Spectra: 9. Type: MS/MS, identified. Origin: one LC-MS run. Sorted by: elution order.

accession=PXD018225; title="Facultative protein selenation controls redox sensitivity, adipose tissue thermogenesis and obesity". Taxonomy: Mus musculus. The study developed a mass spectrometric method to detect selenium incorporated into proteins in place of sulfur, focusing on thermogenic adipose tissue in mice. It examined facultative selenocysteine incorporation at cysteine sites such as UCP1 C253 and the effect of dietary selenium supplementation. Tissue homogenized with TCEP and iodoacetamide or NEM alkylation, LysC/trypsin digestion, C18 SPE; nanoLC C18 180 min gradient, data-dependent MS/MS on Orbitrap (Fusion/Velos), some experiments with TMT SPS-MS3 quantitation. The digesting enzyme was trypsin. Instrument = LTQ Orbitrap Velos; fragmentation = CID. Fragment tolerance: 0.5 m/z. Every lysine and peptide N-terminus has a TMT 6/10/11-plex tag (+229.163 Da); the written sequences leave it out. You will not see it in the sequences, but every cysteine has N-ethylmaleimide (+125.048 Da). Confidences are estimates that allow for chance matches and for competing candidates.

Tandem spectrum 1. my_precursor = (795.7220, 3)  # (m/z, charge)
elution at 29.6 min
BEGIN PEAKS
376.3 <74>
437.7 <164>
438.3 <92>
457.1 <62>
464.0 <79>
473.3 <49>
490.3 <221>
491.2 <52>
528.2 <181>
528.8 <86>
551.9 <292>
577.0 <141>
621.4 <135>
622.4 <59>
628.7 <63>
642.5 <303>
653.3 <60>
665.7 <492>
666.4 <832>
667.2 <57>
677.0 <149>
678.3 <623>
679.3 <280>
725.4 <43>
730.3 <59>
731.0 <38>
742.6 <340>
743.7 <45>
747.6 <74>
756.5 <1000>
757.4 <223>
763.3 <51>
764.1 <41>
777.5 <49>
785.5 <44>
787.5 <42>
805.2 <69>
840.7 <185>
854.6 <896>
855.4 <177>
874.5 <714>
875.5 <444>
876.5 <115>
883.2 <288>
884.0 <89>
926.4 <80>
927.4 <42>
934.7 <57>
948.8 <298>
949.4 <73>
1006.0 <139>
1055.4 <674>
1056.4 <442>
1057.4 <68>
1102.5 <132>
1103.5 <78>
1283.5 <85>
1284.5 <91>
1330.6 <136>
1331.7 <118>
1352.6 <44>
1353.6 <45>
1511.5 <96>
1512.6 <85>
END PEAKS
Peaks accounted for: y1 +K at 376.3, y2 +N at 490.3, y3 +M at 621.4, y4 +G at 678.3, y5 +V at 777.5, y6 +P at 874.5, y6^2 at 437.7, y7 +C at 1102.5, y7^2 at 551.9, y9 +PM at 1330.6, y9^2 at 665.7, y10^2 +E at 730.3, b6 at 926.4, b7 +E at 1055.4, b7^2 at 528.2, b8^2 +P at 577.0, b9 +M at 1283.5, b9^2 at 642.5, b10^2 +C at 756.5, b12^2 +PV at 854.6, b13^2 +G at 883.2, b14^2 +M at 948.8, y2-17 at 473.3, y11-18^2 at 785.5, y2 iso1 at 491.2, y3 iso1 at 622.4, y4 iso1 at 679.3, y6 iso1 at 875.5, b6 iso1 at 927.4, b7 iso1 at 1056.4, y7 iso1 at 1103.5, y9 iso1 at 1331.7
Proposed peptide: HSQTDQEPMCPVGMNK (0.99)

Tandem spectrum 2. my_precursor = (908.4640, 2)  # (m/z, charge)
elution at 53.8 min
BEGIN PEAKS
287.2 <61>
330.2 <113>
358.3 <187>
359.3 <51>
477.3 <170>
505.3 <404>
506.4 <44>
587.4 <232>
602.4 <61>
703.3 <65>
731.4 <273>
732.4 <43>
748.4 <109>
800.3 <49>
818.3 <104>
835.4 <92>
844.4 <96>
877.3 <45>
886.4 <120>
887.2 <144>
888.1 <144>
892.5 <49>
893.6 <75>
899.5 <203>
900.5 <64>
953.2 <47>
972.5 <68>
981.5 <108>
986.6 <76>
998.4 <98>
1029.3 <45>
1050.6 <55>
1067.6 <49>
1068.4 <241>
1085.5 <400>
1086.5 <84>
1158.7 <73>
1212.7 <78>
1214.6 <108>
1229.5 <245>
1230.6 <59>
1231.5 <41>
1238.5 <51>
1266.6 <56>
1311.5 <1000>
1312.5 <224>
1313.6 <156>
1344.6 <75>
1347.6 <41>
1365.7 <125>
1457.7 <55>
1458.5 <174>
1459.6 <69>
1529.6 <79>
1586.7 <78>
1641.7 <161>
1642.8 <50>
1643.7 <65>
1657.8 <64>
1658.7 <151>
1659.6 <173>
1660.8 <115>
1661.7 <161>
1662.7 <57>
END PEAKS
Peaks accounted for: y6 at 748.4, y7 +S at 835.4, y8 +Y at 998.4, y9 +S at 1085.5, y10 +E at 1214.6, y11 +P at 1311.5, y12 +F at 1458.5, y13 +A at 1529.6, b2 +GA at 358.3, b3 +F at 505.3, b4 +P at 602.4, b5 +E at 731.4, b6 +S at 818.3, b7 +Y at 981.5, b8 +S at 1068.4, b10 +PT at 1266.6, b11 +V at 1365.7, b13 +FE at 1641.7, y9-18 at 1067.6, b6-18 at 800.3, b8-18 at 1050.6, b11-18 at 1347.6, a2 at 330.2, a3 at 477.3, a5 at 703.3, prec-18^2 at 899.5, b2 iso1 at 359.3, b3 iso1 at 506.4, b5 iso1 at 732.4, y9 iso1 at 1086.5, y11 iso1 at 1312.5, y12 iso1 at 1459.6, b13 iso1 at 1642.8
Proposed peptide: GAFPESYSPTVFER (0.99)

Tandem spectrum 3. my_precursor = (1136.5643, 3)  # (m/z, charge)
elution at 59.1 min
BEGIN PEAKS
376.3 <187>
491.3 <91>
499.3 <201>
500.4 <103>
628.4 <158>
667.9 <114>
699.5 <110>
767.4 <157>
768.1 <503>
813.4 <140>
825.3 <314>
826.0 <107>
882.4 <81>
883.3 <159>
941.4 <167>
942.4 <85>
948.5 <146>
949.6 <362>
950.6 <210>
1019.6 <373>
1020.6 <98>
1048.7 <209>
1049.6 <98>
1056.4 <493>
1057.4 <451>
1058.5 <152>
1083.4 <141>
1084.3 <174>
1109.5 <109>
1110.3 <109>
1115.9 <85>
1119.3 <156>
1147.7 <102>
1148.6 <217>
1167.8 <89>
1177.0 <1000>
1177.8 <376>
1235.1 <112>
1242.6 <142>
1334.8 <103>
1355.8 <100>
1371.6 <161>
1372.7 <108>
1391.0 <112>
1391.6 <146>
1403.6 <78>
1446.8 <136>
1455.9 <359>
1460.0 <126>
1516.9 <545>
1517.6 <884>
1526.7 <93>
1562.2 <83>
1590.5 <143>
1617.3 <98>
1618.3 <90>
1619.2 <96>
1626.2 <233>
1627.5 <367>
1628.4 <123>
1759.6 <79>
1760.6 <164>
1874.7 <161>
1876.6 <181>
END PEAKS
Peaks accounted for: y1 +K at 376.3, y2 +D at 491.3, y4 +TK at 949.6, y5 +V at 1048.7, y6 +V at 1147.7, y9^2 +AEW at 767.4, y10^2 +D at 825.3, y11^2 +D at 882.4, y15^2 at 1083.4, y17^2 +GE at 1177.0, y21^2 at 1391.0, b3 +GPD at 499.3, b4 +E at 628.4, b5 +A at 699.5, b7 +IE at 941.4, b8 +D at 1056.4, b10 +GE at 1242.6, b11 +E at 1371.6, b15 at 1759.6, b16 +D at 1874.7, b24^2 at 1516.9, y17-18^2 at 1167.8, b7 iso1 at 942.4, y4 iso1 at 950.6, y5 iso1 at 1049.6, b11 iso1 at 1372.7
Proposed peptide: GPDEAIEDGEEGSEDDAEWVVTKDK (0.99)

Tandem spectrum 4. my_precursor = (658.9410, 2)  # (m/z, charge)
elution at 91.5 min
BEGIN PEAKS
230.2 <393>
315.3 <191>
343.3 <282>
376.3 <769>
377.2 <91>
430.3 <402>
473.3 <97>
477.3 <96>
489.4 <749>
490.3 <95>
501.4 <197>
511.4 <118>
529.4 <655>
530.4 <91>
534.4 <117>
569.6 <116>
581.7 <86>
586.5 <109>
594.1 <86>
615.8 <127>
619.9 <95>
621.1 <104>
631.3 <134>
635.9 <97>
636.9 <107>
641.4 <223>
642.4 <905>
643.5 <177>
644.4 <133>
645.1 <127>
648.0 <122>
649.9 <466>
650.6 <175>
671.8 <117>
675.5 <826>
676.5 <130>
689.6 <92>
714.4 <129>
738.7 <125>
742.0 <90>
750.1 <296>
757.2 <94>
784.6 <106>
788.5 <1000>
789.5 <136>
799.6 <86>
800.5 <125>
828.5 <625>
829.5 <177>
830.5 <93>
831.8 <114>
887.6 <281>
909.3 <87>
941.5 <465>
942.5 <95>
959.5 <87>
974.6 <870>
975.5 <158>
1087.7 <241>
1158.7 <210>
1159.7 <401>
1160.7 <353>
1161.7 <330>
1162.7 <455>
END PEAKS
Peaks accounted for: y1 +K at 376.3, y2 +L at 489.4, y3 +W at 675.5, y4 +L at 788.5, y5 +V at 887.6, y6 +S at 974.6, b1 +L at 343.3, b2 +S at 430.3, b3 +V at 529.4, b4 +L at 642.4, b5 +W at 828.5, b6 +L at 941.5, b3-18 at 511.4, a1 at 315.3, a3 at 501.4, a5 at 800.5, prec-18^2 at 649.9, y1 iso1 at 377.2, y2 iso1 at 490.3, b3 iso1 at 530.4, b4 iso1 at 643.5, y3 iso1 at 676.5, y4 iso1 at 789.5, b5 iso1 at 829.5, b6 iso1 at 942.5, y6 iso1 at 975.5
Proposed peptide: LSVLWLK (0.99)

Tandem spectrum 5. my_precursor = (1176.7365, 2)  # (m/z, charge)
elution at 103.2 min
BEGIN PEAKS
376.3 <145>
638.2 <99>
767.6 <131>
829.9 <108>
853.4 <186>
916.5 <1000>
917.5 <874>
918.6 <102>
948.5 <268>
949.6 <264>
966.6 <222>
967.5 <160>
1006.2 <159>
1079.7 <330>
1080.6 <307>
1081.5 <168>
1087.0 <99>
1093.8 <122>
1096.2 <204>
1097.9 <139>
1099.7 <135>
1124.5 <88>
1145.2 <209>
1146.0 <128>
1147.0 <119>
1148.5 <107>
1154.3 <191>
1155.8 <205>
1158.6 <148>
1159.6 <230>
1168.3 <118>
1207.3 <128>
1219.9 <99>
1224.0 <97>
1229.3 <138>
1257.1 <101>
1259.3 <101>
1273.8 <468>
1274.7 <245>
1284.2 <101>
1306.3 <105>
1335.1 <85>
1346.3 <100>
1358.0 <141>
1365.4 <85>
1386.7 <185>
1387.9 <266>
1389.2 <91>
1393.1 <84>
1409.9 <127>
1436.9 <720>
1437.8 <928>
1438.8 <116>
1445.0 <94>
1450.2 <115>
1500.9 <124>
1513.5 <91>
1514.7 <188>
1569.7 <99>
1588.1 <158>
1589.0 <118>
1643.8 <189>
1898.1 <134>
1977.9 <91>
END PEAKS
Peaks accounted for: y1 +K at 376.3, y6 at 916.5, y7 +K at 1273.8, b5 at 853.4, b6 +L at 966.6, b7 +I at 1079.7, b8 +K at 1436.9, b9^2 +P at 767.6, b6-18 at 948.5, b6 iso1 at 967.5, y7 iso1 at 1274.7
Proposed peptide: IIFYSLIKPSINEK (0.90)

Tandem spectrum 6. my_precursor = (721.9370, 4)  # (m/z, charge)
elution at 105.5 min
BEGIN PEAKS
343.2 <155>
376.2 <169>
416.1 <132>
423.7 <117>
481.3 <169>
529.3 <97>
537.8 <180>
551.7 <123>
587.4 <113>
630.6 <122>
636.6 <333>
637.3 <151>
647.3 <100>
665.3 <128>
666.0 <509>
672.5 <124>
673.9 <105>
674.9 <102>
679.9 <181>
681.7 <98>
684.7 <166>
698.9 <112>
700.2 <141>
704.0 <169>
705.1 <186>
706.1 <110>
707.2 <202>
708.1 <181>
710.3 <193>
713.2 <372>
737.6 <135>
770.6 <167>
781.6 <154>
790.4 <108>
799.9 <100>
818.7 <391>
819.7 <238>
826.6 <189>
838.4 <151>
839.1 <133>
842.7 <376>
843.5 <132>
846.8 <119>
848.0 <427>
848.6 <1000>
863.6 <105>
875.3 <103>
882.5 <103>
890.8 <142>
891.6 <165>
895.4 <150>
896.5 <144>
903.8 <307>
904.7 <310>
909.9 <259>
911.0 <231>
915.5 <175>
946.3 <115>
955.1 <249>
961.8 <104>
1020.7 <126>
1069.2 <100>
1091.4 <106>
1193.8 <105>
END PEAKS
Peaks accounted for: y1 +K at 376.2, y3 +KL at 846.8, y4 +D at 961.8, y9^2 at 826.6, y11^2 +QE at 955.1, y13^3 +NL at 713.2, y17^3 at 848.6, b1 +L at 343.2, b4 +PPV at 636.6, b6 +LN at 863.6, b10^2 at 673.9
Proposed peptide: LPPVLNLQELEEYRDKLK (0.99)

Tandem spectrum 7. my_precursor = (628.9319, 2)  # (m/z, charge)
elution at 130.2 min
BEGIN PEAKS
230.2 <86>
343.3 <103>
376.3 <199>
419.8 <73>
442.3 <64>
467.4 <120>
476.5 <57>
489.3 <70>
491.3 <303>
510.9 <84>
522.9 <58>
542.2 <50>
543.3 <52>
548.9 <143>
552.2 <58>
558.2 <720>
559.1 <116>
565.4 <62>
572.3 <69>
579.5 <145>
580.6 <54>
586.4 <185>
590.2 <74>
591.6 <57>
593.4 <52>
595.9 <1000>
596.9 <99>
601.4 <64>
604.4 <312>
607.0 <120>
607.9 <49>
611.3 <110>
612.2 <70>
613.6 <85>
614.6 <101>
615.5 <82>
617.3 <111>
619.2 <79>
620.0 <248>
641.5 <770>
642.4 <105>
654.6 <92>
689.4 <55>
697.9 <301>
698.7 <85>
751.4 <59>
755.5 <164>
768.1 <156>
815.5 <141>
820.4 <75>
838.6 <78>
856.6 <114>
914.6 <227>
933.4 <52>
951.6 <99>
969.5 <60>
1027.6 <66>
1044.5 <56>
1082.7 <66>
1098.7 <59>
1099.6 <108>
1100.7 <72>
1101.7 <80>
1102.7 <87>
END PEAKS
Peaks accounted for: y7 at 815.5, y8 +V at 914.6, b1 +L at 343.3, b2 +V at 442.3, b5 +SLI at 755.5, b6 +T at 856.6, b7 +L at 969.5, b8 +L at 1082.7, b6-18 at 838.6, b7-18 at 951.6, prec-18^2 at 620.0
Proposed peptide: LVSLITLLR (0.90)

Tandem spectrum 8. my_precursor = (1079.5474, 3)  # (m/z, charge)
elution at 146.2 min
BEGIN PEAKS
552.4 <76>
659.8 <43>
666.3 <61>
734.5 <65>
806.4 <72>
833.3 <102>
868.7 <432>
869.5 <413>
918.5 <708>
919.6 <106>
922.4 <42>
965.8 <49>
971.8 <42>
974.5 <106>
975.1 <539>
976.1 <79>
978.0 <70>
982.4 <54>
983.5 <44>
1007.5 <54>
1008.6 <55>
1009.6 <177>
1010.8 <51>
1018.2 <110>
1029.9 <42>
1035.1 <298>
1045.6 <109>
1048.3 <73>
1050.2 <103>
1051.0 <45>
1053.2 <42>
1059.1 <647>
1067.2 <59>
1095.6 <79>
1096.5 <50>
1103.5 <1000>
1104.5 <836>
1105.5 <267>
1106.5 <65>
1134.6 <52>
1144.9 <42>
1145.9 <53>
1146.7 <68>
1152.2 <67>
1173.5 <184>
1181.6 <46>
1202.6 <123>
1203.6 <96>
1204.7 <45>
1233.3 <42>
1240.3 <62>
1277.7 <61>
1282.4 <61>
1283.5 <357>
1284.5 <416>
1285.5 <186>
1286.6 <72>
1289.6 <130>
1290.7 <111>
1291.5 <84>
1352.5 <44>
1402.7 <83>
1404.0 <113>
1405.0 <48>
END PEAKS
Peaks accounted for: y6 at 806.4, y9 +PAE at 1103.5, y10 +V at 1202.6, y11 +S at 1289.6, y12 +I at 1402.7, b6 at 982.4, b7 +L at 1095.6, b9 +GM at 1283.5, b13^2 at 833.3, b14^2 +A at 868.7, b16^2 +VI at 974.5, b17^2 +S at 1018.2, b24^2 at 1404.0, b8-18 at 1134.6, b7 iso1 at 1096.5, y9 iso1 at 1104.5, y10 iso1 at 1203.6, y11 iso1 at 1290.7
Proposed peptide: EMAEEYLGMPVANAVISVPAEFDLQQR (0.90)

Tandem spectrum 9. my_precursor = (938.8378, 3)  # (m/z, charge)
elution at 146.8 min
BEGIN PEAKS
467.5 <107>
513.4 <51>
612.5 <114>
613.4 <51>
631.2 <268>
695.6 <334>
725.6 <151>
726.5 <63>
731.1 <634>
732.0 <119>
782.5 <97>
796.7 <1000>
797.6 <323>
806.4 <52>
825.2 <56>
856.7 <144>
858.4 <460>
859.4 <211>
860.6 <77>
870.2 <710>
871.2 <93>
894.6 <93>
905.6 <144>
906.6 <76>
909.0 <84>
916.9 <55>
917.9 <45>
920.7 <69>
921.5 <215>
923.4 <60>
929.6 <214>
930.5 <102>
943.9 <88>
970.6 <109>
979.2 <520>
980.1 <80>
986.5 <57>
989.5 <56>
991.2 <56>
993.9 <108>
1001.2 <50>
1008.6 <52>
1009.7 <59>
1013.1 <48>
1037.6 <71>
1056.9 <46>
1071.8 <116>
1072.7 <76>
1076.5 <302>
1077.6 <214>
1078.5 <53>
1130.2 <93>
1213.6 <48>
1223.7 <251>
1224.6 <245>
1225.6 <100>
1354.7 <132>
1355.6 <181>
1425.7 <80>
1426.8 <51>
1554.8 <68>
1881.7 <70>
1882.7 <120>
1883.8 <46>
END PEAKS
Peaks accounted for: y8 at 858.4, y9 +A at 929.6, y10 +F at 1076.5, y11 +F at 1223.7, y12 +M at 1354.7, y13 +A at 1425.7, y14 +E at 1554.8, y17 +PDD at 1881.7, b3 +ALV at 513.4, b5 +VI at 725.6, b7^2 +AH at 467.5, b10^2 +PDD at 631.2, b11^2 +E at 695.6, b12^2 +A at 731.1, b14^2 +MF at 870.2, b15^2 +F at 943.9, b16^2 +A at 979.2, y18-18^2 at 1001.2, a7 at 905.6, b4 or y11^2 at 612.5, b13^2 or b6 at 796.7, b5 iso1 at 726.5, y8 iso1 at 859.4, y9 iso1 at 930.5, y10 iso1 at 1077.6, y13 iso1 at 1426.8
Proposed peptide: ALVVIAHPDDEAMFFAPTMLGLAR (0.99)